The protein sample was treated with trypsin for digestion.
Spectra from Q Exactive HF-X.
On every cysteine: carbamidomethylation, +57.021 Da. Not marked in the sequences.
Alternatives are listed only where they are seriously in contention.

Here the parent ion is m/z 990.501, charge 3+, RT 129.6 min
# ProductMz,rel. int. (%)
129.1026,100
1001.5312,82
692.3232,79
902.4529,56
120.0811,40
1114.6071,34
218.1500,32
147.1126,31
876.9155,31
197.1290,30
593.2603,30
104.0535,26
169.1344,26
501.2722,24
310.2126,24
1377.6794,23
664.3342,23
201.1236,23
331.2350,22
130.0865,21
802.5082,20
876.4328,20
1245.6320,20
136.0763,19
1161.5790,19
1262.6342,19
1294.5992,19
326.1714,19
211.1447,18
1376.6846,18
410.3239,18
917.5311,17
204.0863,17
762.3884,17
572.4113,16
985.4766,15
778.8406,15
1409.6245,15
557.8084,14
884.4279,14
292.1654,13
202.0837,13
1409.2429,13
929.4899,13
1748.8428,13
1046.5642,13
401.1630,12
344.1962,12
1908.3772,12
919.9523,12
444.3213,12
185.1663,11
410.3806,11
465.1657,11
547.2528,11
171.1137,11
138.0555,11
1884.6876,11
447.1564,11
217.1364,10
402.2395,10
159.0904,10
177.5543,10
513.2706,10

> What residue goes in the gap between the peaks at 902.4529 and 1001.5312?
Measured gap 99.0783 versus residue mass 99.0684: a match to valine (V).

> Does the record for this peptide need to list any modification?
Modifications to report: none.

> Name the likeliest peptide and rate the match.
KYDADVPLVLMNSFNTDEDTEKILAK [99%]

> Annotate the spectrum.
104.0535 [imm M]; 120.0811 [imm F]; 129.1026 [y1-H2O]; 130.0865 [y1-NH3]; 136.0763 [imm Y]; 147.1126 [y1]; 169.1344 [internal VP-CO]; 197.1290 [internal VP]; 201.1236 [y2-NH3]; 202.0837 [internal NS]; 211.1447 [internal PL]; 218.1500 [y2]; 292.1654 [b2]; 310.2126 [internal VPL]; 331.2350 [y3]; 401.1630 [internal DADV]; 444.3213 [y4]; 501.2722 [b9++]; 557.8084 [b10++]; 572.4113 [y5]; 593.2603 [b5]; 664.3342 [a6]; 692.3232 [b6]; 762.3884 [y13++]; 802.5082 [y7]; 902.4529 [b8]; 917.5311 [y8]; 1001.5312 [b9]; 1046.5642 [y9]; 1114.6071 [b10]; 1161.5790 [y10]; 1245.6320 [b11]; 1262.6342 [y11]; 1376.6846 [y12]; 1377.6794 [y12 iso1]

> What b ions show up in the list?
b2, b5, b6, b8, b9, b10 and b11.

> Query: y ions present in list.
y1, y2, y3, y4, y5, y7, y8, y9, y10, y11, y12 and y13.